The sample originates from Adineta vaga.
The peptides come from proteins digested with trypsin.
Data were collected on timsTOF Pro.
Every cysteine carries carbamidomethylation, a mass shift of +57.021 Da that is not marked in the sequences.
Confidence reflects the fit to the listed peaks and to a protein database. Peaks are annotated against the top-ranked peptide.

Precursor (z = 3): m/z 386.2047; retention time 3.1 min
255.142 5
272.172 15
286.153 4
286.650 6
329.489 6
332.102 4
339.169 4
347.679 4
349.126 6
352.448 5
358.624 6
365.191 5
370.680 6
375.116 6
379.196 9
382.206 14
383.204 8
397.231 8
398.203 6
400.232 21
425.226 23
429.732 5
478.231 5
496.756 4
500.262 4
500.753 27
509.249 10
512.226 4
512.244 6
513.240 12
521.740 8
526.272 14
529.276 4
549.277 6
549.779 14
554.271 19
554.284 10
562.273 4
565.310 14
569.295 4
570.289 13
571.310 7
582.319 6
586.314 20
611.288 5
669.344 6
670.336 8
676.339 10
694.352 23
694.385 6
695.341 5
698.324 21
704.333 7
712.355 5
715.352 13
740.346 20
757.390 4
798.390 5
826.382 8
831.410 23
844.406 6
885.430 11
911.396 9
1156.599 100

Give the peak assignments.
255.14  y2-NH3
272.17  y2
286.15  b4²⁺
370.68  b5-NH3²⁺
379.20  b5²⁺
383.20  y3-NH3
400.23  y3
425.23  b3-NH3
500.75  y7²⁺
554.27  b4-NH3
586.31  y4
698.32  y5-NH3
715.35  y5
740.35  b5-NH3
826.38  y6-H2O
844.41  y6
885.43  b6
1156.60  parent

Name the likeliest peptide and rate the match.
- RREEWQPR - high

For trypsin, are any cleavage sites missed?
The enzyme failed to cut after R1 and R2, giving a count of 2.